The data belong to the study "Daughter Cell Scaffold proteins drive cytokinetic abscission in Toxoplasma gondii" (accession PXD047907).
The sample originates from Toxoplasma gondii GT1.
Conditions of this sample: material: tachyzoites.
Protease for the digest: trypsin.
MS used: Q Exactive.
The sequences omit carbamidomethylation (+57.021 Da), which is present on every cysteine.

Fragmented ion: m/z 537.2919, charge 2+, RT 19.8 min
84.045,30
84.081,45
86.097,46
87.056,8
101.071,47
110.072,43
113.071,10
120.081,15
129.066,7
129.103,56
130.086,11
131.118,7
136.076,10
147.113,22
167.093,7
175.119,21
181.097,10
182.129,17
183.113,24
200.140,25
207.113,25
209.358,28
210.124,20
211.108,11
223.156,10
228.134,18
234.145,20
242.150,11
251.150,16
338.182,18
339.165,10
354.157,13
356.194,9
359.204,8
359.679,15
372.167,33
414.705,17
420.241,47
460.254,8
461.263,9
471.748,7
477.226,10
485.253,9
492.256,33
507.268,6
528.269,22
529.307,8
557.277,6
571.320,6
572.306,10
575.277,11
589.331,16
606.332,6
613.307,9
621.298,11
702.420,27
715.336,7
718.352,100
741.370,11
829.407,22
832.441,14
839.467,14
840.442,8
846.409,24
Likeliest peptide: SFHIQQVSK [99%]
Chemical formula: C48H76N14O14; Calculated mass: 1072.5665 Da; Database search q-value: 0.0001; Protein: Rhoptry protein ROP9 (TGGT1_243730, S7UG40); Measured neutral mass: 1072.569 Da
Labelled peaks:
- Q-NH3 immonium, 84.045
- K-NH3 immonium, 84.081
- L/I immonium, 86.097
- Q immonium, 101.071
- H immonium, 110.072
- F immonium, 120.081
- y1-H2O+, 129.103
- y1-NH3+, 130.086
- y1+, 147.113
- a2+, 207.113
- y2+, 234.145
- b3-H2O+, 354.157
- int(QQV), 356.194
- b3+, 372.167
- y7++, 420.241
- y4+, 461.263
- b4+, 485.253
- int(HIQQ), 507.268
- y5-H2O+, 571.320
- y5-NH3+, 572.306
- y5+, 589.331
- b5+, 613.307
- y6+, 702.420
- b6+, 741.370
- y7+, 839.467
- b7+, 840.442